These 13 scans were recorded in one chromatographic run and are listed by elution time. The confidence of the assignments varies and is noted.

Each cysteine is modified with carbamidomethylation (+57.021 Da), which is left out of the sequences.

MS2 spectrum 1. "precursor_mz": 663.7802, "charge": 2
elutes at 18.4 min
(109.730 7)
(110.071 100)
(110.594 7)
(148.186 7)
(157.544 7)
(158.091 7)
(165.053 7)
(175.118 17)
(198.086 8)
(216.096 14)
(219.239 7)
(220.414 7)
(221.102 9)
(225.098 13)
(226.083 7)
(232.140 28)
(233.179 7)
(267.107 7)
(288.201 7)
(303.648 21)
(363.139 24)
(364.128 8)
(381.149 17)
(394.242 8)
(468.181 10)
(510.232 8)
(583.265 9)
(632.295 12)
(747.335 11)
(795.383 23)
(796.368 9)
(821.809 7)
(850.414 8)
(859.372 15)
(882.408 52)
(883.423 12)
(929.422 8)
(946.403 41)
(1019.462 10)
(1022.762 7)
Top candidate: NEHSYCTM[Oxidation]IR, fairly high, 90%
Mass error: -2.6 ppm
Intensity explained: 57%
Matched peaks:
  110.07 imm. H
  158.09 y1-NH3
  175.12 y1
  216.10 a2
  225.10 internal HS
  226.08 b2-H2O
  267.11 internal EH
  288.20 y2
  363.14 b3-H2O
  381.15 b3
  468.18 b4
  859.37 y6
  882.41 y7-CH4SO
  946.40 y7
  1019.46 y8-CH4SO

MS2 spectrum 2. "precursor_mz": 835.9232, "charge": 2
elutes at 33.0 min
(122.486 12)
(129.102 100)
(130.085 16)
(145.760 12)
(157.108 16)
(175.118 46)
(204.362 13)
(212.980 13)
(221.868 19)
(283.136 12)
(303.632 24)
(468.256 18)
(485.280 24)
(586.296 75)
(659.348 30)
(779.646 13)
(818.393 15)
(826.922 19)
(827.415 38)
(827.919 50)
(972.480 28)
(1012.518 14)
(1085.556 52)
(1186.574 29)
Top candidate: RVTNDISPESSPGVGR, fairly high, 90%
Mass error: -3.9 ppm
Intensity explained: 64%
Matched peaks:
  157.11 y1-H2O
  175.12 y1
  468.26 y5-NH3
  485.28 y5
  586.30 b5
  659.35 y7
  826.92 prec-H2O++
  827.42 prec-NH3++
  827.92 prec-NH3++ iso1
  972.48 y10
  1012.52 b9
  1085.56 y11
  1186.57 b11

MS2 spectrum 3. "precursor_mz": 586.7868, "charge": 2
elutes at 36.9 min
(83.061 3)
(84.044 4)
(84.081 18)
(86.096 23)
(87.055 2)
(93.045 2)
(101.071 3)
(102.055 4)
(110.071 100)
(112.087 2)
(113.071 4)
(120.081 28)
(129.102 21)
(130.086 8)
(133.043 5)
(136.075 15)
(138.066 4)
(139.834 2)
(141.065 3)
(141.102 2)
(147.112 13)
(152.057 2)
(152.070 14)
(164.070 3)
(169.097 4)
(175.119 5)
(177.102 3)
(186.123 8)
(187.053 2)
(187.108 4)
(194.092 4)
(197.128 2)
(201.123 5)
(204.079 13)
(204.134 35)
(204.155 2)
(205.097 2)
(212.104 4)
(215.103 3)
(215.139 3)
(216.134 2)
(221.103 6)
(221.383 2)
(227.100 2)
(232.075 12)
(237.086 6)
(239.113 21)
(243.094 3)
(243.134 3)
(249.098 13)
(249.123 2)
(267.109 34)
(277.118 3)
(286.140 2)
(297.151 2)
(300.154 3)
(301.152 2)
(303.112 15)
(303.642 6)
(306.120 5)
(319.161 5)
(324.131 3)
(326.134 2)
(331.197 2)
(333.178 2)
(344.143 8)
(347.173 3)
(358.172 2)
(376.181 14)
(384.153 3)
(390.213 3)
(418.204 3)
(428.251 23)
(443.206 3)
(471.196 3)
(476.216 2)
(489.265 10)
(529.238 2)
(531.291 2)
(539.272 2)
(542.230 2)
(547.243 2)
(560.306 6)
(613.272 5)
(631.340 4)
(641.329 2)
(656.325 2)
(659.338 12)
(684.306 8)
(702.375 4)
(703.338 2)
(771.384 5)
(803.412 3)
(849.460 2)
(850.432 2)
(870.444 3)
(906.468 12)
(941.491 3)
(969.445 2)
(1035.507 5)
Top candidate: HEGFAAALGDGK, high, 99%
Mass error: -2.7 ppm
Intensity explained: 62%
Matched peaks:
  84.04 imm. E-H2O
  84.08 imm. K-NH3
  86.10 imm. L/I
  102.06 imm. E
  110.07 imm. H
  120.08 imm. F
  129.10 y1-H2O
  130.09 y1-NH3
  147.11 y1
  177.10 internal GF-CO
  186.12 y2-H2O
  187.11 y2-NH3
  204.13 y2
  205.10 internal GF
  239.11 a2
  249.10 b2-H2O
  267.11 b2
  286.14 internal LGD
  301.15 y3-H2O
  306.12 b3-H2O
  319.16 y3
  324.13 b3
  347.17 internal GFAA
  358.17 y4-H2O
  376.18 y4
  443.21 a4
  471.20 b4
  476.22 b10-H2O++
  489.27 y5
  542.23 b5
  560.31 y6
  613.27 b6
  631.34 y7
  684.31 b7
  702.38 y8
  906.47 y10
  969.45 b10
  1035.51 y11

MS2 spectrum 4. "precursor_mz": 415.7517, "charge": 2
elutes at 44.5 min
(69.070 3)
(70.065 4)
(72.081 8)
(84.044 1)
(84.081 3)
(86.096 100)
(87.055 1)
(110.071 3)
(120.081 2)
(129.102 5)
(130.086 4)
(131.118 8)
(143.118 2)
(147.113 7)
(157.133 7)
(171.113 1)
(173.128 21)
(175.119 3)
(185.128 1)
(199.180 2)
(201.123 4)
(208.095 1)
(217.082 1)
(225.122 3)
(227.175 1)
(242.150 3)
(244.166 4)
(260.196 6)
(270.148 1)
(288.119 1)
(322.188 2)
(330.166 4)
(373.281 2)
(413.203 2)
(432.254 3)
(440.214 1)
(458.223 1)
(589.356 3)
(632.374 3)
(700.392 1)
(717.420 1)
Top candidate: IQTDILK, fairly high, 90%
Mass error: -2.5 ppm
Intensity explained: 64%
Matched peaks:
  84.04 imm. Q-NH3
  84.08 imm. K-NH3
  86.10 imm. L/I
  129.10 y1-H2O
  130.09 y1-NH3
  147.11 y1
  199.18 internal IL-CO
  217.08 internal TD
  225.12 b2-NH3
  227.18 internal IL
  242.15 b2
  260.20 y2
  330.17 internal TDI
  373.28 y3
  440.21 b4-H2O
  458.22 b4
  589.36 y5
  700.39 y6-NH3
  717.42 y6

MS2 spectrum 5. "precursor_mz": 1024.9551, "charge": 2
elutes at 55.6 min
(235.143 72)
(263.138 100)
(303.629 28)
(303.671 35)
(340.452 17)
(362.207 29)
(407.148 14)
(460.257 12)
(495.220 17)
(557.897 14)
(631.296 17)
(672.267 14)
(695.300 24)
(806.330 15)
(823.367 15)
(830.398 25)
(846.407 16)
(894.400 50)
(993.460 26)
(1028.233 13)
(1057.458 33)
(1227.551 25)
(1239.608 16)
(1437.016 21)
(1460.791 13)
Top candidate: VYVADNCGLYAQAEM[Oxidation]SNK, fairly high, 90%
Mass error: -1.1 ppm
Intensity explained: 65%
Matched peaks:
  235.14 a2
  263.14 b2
  362.21 b3
  495.22 y4
  695.30 y6
  806.33 y7-NH3
  823.37 y7
  830.40 y8-CH4SO
  894.40 y8
  993.46 y9-CH4SO
  1057.46 y9
  1227.55 y11

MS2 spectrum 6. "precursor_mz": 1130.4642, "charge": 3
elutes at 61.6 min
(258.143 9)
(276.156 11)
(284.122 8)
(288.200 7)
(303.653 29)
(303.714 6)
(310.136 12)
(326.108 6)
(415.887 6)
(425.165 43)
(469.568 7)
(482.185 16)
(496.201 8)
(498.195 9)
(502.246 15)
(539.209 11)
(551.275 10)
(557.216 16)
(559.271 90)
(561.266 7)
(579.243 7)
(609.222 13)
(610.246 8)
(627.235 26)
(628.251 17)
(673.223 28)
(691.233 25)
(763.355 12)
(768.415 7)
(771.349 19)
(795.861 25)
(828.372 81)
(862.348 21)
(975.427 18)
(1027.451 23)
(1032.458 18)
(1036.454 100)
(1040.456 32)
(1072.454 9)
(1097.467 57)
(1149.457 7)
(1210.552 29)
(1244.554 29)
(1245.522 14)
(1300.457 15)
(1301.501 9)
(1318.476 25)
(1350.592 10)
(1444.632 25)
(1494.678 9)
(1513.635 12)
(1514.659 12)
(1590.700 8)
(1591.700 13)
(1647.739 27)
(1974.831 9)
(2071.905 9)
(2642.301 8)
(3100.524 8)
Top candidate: GGGGDM[Oxidation]AEPSEAGDAPPDDGPPGELGPDGPDGPEEK, fairly high, 90%
Mass error: -2.6 ppm
Intensity explained: 70%
Matched peaks:
  258.14 y2-H2O
  276.16 y2
  284.12 internal DAP
  310.14 internal PPD
  326.11 b5-H2O
  425.17 internal PPDD
  482.19 internal PPDDG
  496.20 internal PDGPE
  498.20 b7-CH4SO
  502.25 y4
  539.21 internal PDGPDG
  557.22 internal PSEAGD
  559.27 y5
  627.24 b8-CH4SO
  673.22 b8-H2O
  691.23 b8
  771.35 y7
  795.86 y16++
  828.37 y8
  1027.45 y21-H2O++
  1036.45 y21++
  1040.46 y10
  1097.47 y11
  1210.55 y12
  1300.46 b15-H2O
  1318.48 b15
  1590.70 y16
  1591.70 y16 iso1
  1647.74 y17
  1974.83 y20
  2071.91 y21

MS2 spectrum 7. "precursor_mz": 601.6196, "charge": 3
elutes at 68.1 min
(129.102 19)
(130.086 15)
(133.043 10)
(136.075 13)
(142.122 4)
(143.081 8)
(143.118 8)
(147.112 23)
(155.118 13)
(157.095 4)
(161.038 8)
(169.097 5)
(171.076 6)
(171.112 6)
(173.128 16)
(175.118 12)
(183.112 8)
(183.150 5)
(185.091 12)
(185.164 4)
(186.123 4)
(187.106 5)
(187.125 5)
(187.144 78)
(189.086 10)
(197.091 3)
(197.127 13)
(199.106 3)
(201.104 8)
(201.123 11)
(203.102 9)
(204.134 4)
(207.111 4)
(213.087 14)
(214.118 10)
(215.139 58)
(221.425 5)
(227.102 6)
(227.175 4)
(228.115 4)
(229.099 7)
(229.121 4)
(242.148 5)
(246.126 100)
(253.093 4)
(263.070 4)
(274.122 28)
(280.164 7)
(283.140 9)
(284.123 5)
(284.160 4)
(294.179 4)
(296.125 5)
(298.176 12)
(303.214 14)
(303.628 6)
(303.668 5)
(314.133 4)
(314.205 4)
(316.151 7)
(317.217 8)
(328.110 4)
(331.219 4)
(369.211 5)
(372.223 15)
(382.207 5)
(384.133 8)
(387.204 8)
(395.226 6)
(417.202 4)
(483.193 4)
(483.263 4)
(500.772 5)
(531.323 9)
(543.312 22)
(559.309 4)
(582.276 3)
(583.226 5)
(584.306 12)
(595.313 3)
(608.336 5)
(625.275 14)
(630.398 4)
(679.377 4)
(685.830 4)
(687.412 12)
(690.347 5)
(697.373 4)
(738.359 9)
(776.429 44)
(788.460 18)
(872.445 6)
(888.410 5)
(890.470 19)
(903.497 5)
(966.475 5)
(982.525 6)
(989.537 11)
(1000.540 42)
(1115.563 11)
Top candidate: AAVMHDILDM[Oxidation]M[Oxidation]PEGIK, fairly high, 90%
Mass error: -2.4 ppm
Intensity explained: 13%
Matched peaks:
  129.10 y1-H2O
  130.09 y1-NH3
  143.08 b2
  147.11 y1
  242.15 b3
  317.22 y3
  543.31 y5
  625.28 b6
  690.35 y6
  738.36 b7
  888.41 y8-CH4SO
  966.48 b9
Probably co-isolated: CILTTVDPDTGVIDRK/3 at m/z 601.65, with b2 274.12, y2 303.21, b3 387.20, y4 531.32, y6 687.41, y7 788.46, y9 1000.54, y10 1115.56

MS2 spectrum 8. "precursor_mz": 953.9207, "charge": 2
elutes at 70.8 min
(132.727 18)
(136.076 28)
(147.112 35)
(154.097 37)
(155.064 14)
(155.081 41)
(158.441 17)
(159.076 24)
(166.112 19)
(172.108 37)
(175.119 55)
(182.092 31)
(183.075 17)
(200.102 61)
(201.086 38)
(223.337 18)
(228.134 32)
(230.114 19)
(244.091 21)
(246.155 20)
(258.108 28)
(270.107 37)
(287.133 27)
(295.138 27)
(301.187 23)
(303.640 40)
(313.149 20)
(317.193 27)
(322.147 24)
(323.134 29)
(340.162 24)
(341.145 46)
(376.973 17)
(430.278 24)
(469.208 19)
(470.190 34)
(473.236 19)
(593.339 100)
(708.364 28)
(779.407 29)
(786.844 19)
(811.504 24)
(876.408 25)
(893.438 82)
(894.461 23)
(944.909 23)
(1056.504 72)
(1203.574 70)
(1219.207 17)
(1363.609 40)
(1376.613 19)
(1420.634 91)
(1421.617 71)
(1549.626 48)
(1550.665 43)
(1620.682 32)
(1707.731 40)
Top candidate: QASAEGCFYNADYLAAR, high, 99%
Mass error: -2.5 ppm
Intensity explained: 63%
Matched peaks:
  136.08 imm. Y
  159.08 internal AS
  172.11 a2
  175.12 y1
  182.09 b2-H2O
  183.08 b2-NH3
  200.10 b2
  201.09 internal AE
  230.11 internal ASA
  246.16 y2
  258.11 internal AEG
  270.11 b3-NH3
  287.13 b3
  317.19 y3
  340.16 b4-H2O
  341.15 b4-NH3
  430.28 y4
  469.21 b5-H2O
  470.19 b5-NH3
  593.34 y5
  708.36 y6
  779.41 y7
  876.41 y8-NH3
  893.44 y8
  944.91 prec-H2O++
  1056.50 y9
  1203.57 y10
  1363.61 y11
  1420.63 y12
  1620.68 y14
  1707.73 y15

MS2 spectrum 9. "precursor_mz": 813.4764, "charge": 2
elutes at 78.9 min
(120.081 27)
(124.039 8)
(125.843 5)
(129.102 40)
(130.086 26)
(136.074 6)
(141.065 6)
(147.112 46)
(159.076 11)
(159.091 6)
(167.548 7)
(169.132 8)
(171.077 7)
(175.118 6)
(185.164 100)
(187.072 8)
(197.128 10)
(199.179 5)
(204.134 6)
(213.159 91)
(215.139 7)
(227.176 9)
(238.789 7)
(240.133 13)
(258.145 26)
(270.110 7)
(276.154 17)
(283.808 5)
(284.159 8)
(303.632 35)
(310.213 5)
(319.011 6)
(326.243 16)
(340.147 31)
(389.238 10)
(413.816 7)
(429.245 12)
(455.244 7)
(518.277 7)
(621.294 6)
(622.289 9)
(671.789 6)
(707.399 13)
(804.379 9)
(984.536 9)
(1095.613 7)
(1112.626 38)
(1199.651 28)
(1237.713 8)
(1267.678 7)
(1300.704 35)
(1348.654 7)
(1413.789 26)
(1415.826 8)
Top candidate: VILTSPLIRDELEK, high, 99%
Mass error: -1.1 ppm
Intensity explained: 63%
Matched peaks:
  129.10 y1-H2O
  130.09 y1-NH3
  147.11 y1
  185.16 a2
  197.13 internal LT-H2O
  199.18 internal IL-CO
  213.16 b2
  215.14 internal LT
  227.18 internal IL
  258.15 y2-H2O
  276.15 y2
  326.24 b3
  389.24 y3
  518.28 y4
  707.40 y12++
  1112.63 y9
  1199.65 y10
  1237.71 b11
  1300.70 y11
  1413.79 y12

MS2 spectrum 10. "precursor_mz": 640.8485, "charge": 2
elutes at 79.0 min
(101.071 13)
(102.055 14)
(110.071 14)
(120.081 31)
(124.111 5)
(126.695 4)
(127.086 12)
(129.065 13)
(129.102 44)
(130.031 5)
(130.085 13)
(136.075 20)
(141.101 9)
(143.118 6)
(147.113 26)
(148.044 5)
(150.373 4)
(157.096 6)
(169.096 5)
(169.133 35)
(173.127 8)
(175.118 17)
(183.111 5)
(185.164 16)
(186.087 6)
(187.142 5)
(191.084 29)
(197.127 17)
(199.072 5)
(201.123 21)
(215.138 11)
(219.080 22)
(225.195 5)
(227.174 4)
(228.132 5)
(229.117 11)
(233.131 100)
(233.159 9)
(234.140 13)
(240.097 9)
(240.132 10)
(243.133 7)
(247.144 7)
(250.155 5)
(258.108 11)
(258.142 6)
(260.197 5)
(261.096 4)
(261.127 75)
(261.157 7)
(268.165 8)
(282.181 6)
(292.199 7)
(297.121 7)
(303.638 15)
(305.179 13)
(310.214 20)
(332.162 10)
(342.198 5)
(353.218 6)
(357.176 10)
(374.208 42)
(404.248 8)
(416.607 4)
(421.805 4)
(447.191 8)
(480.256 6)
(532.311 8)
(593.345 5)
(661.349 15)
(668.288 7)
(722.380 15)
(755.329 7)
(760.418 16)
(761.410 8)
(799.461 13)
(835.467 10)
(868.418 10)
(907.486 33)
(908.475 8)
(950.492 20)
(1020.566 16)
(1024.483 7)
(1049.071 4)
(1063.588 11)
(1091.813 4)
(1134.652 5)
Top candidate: M[Oxidation]LLFVEQVASK, high, 99%
Mass error: -1.7 ppm
Intensity explained: 46%
Matched peaks:
  101.07 imm. Q
  102.06 imm. E
  120.08 imm. F
  129.10 y1-H2O
  130.09 y1-NH3
  147.11 y1
  197.13 b2-CH4SO
  233.13 a2
  258.14 y5-NH3++
  261.13 b2
  305.18 y3
  310.21 b3-CH4SO
  357.18 internal VEQ
  374.21 b3
  404.25 y4
  532.31 y5
  661.35 y6
  760.42 y7
  907.49 y8
  1020.57 y9

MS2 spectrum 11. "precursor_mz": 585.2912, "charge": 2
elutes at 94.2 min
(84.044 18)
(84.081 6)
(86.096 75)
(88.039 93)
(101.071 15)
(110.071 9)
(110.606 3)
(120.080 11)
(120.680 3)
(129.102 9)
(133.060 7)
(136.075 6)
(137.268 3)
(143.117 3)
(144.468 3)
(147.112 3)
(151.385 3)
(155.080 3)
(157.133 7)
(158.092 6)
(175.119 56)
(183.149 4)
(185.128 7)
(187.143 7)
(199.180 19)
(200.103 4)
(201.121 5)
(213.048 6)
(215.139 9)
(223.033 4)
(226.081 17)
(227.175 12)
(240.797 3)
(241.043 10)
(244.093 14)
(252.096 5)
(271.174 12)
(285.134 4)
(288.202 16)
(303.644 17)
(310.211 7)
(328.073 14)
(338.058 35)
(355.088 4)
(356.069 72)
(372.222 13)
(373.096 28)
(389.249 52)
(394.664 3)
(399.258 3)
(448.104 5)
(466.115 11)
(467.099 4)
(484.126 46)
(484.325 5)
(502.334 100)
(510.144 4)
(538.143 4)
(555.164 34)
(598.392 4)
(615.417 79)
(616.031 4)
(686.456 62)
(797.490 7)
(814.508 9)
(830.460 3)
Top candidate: CCYALITLR, medium, 65%; else CCYLAITLR, very low, 10%
Matched peaks for the first candidate:
  86.10 imm. L/I
  136.08 imm. Y
  157.13 internal AL-CO
  158.09 y1-NH3
  175.12 y1
  185.13 internal AL
  187.14 internal IT-CO
  199.18 internal LI-CO
  215.14 internal IT
  227.18 internal LI
  271.17 y2-NH3
  288.20 y2
  372.22 y3-NH3
  389.25 y3
  399.26 internal ALIT
  466.12 b3-H2O
  484.13 b3
  484.33 y4-H2O
  502.33 y4
  555.16 b4
  598.39 y5-NH3
  615.42 y5
  686.46 y6

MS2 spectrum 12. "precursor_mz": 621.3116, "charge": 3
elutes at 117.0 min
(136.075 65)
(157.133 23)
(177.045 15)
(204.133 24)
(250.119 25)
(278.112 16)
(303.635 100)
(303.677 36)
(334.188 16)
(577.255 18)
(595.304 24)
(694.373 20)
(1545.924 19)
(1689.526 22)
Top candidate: NYLDAIYDVTVVYEGK, fairly high, 90%
Mass error: -0.8 ppm
Intensity explained: 46%
Matched peaks:
  136.08 imm. Y
  204.13 y2
  250.12 a2
  278.11 b2
  577.26 b5
  595.30 y5
  694.37 y6

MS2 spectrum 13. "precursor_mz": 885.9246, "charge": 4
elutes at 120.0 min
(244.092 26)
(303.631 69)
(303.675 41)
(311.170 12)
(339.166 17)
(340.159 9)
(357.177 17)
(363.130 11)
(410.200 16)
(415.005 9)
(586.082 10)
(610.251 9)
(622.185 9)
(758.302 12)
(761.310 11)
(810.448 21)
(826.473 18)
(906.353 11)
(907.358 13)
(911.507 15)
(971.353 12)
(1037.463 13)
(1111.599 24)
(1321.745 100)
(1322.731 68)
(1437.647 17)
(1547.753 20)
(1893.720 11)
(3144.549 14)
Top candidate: ENLASDMYLISQM[Oxidation]DSDQYVPITTVANLDHIK, low, 60%
Matched peaks:
  244.09 b2
  339.17 b3-H2O
  357.18 b3
  363.13 internal SQM[Oxidation]
  410.20 b4-H2O
  761.31 b7
  810.45 y7
  906.35 b8-H2O
  907.36 b8-NH3
  1037.46 b9
  1111.60 y10
  1321.75 y12

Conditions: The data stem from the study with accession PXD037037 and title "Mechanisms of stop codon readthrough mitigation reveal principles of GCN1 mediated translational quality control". Species in the dataset: Caenorhabditis elegans and Homo sapiens. Enzyme used for proteolysis: trypsin. The instrument was Q Exactive HF, and the fragmentation method was HCD.